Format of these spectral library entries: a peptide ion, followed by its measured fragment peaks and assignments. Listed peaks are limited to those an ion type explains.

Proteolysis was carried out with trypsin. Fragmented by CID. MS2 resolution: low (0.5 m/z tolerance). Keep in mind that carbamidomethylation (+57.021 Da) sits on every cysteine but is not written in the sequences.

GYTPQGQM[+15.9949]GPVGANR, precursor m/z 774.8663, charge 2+
417.2 (68) y4 / 614.3 (999) y12(2+) /
664.9 (315) y13(2+)
Est. probability: 0.95